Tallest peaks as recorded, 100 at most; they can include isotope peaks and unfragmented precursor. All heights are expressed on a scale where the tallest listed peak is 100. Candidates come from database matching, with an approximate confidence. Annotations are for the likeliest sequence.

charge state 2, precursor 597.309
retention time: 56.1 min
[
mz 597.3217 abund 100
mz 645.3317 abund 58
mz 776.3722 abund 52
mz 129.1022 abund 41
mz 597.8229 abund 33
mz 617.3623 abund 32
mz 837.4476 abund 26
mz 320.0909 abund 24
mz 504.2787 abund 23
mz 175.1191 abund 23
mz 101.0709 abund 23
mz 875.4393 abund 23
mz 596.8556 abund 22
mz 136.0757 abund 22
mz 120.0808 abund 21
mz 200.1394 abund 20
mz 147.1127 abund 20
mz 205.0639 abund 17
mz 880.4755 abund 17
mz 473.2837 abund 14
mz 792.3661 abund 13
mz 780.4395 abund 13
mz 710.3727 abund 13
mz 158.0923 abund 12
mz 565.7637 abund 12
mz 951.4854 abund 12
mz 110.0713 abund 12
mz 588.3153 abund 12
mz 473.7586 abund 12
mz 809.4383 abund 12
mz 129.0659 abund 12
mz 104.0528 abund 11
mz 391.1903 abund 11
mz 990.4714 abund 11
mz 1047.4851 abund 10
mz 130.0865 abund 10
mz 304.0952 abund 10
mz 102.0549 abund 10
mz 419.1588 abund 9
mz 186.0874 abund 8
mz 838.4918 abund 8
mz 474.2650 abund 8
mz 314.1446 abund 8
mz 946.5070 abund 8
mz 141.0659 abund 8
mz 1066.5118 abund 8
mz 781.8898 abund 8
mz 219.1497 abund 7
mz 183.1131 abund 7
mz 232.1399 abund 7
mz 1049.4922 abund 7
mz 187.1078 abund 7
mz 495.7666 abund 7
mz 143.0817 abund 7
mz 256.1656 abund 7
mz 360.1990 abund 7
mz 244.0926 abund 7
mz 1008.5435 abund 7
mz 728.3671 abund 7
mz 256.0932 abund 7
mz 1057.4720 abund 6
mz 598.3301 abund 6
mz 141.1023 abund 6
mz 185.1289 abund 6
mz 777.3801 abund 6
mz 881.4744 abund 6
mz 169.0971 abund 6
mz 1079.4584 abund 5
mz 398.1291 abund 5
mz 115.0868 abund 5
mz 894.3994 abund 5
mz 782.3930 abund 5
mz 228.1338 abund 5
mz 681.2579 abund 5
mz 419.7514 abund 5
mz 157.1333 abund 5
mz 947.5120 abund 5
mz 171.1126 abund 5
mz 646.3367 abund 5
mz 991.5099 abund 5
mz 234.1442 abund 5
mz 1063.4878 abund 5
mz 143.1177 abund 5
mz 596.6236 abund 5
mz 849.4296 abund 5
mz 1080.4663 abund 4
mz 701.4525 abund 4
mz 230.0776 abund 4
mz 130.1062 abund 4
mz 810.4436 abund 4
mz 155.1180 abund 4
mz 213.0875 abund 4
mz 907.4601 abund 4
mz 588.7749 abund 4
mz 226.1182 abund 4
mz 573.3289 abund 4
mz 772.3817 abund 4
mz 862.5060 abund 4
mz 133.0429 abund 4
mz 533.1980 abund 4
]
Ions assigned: y1 +K = 147.1127, y2 +S = 234.1442, y6 = 710.3727, y7 +V = 809.4383, y8 +A = 880.4755, y9 +Q = 1008.5435, b2 +NA = 186.0874, b3 +Q = 314.1446, y1-H2O = 129.1022, y1-NH3 = 130.0865, y9-NH3 = 991.5099, y9-H2O^2+ = 495.7666, a2 = 158.0923, imm(Q) = 101.0709, imm(E) = 102.0549, imm(Y) = 136.0757, y1-H2O isotope = 130.1062, y7 isotope = 810.4436, y8 isotope = 881.4744
Peptide: NAQAVAEYLSK
ID confidence: 0.99
Competing matches: none
Modified residues: none
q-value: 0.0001
Probably mixed in: M(+15.99)GDVMGDLQGR [z=2] - y1 = 175.1191, b2 = 205.0639, y2 = 232.1399, b3 = 320.0909, y3 = 360.1990, b4 = 419.1588, y4 = 473.2837, y6 = 645.3317, y7 = 776.3722, y8 = 875.4393, y9 = 990.4714, y10 = 1047.4851

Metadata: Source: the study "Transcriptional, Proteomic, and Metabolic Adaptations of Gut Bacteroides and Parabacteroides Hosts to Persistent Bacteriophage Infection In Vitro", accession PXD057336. The proteins had been digested by trypsin. Acquisition details: instrument Orbitrap Exploris 480, fragmentation HCD.